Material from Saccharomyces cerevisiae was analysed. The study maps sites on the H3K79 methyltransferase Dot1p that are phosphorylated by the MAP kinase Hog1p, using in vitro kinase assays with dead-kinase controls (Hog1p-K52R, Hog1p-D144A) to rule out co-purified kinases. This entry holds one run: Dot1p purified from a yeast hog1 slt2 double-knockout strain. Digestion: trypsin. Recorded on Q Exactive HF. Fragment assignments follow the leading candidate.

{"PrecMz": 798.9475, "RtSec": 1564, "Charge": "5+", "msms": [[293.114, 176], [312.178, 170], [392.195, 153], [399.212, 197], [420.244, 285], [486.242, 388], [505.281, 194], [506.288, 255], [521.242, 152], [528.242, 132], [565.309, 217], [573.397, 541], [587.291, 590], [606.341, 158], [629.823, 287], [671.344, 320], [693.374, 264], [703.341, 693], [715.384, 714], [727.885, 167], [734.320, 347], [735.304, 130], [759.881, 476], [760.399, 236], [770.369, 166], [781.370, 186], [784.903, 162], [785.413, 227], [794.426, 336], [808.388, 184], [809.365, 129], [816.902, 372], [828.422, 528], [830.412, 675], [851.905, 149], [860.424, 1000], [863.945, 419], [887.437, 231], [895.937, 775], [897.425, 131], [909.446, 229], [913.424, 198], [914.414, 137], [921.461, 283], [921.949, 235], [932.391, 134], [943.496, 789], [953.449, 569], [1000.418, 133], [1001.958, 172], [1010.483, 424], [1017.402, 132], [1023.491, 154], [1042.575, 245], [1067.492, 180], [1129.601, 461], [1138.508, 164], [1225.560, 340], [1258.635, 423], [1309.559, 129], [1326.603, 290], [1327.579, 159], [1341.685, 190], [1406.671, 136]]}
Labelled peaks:
mz,ion
312.178,y2
399.212,y3
486.242,y4
587.291,y5
715.384,y6
830.412,y7
943.496,y8
1042.575,y9
1129.601,y10
565.309,y10^2
1258.635,y11
629.823,y11^2
703.341,y12^2
759.881,y13^2
816.902,y14^2
860.424,y15^2
895.937,y16^2
953.449,y17^2
1010.483,y18^2
1067.492,y19^2
913.424,b8
1341.685,y12-64
671.344,y12-64^2
727.885,y13-64^2
784.903,y14-64^2
808.388,y14-17^2
828.422,y15-64^2
851.905,y15-17^2
863.945,y16-64^2
887.437,y16-17^2
1001.958,y18-17^2
781.370,b7-17
ID: NVNNNKNDSNDDNNGNNNNDASNLM[+15.9949]ESVLDKTSSHR
Conf.: very high
Mass error: -0.4 ppm
Explained intensity: 65%
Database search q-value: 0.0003
Precursor neutral mass: 3989.701 Da
Order not fixed by the main ion series: N1-D8, S9-N17, H35-R36